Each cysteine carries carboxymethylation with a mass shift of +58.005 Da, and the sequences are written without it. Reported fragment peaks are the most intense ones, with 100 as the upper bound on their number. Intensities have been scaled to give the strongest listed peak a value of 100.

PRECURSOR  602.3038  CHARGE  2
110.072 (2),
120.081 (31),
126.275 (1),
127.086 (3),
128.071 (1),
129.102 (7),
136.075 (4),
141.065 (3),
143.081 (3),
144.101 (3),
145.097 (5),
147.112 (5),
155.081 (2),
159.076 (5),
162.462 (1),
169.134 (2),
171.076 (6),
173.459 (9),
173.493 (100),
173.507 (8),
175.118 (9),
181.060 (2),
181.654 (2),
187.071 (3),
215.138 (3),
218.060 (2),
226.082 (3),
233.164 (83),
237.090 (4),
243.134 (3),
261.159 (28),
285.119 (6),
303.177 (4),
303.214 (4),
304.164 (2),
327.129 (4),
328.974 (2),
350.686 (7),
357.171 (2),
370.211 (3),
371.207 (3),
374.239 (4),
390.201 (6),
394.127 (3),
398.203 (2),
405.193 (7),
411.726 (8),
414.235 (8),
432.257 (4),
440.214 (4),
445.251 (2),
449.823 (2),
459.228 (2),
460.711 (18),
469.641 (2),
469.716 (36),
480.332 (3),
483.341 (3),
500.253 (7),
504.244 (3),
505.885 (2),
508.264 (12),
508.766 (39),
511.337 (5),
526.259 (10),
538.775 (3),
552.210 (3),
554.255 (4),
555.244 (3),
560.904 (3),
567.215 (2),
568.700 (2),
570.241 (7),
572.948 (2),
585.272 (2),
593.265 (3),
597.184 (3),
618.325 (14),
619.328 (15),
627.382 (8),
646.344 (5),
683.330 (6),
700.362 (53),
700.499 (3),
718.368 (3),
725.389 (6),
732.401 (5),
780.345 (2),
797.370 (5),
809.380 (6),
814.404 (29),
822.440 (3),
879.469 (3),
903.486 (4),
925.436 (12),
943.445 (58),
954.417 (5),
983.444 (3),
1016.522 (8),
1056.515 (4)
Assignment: FIENPNDLNK
Probability: 99%
Bond coverage: 6 of 9
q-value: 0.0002
Stretches of unproven order: F1-I2, P5-D7
Peak identities: a2 233.16, b8 943.45, y6 700.36, imm F 120.08, y7 814.40, b2 261.16, b8-H2O 925.44, y1-H2O 129.10, y6++ 350.69, b3 390.20, y6-NH3 683.33, y7-NH3 797.37, y1 147.11, int PNDL 440.21, int PND 327.13, y3 374.24, int PNDLN 554.26, b4 504.24

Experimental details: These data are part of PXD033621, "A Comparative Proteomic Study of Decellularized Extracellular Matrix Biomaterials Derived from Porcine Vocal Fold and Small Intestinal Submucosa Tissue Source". Biological source: Sus scrofa. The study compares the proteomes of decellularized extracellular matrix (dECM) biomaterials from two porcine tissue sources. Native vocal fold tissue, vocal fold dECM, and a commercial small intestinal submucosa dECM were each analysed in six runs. Protein digestion was performed with trypsin. Mass spectrometer: Orbitrap Fusion.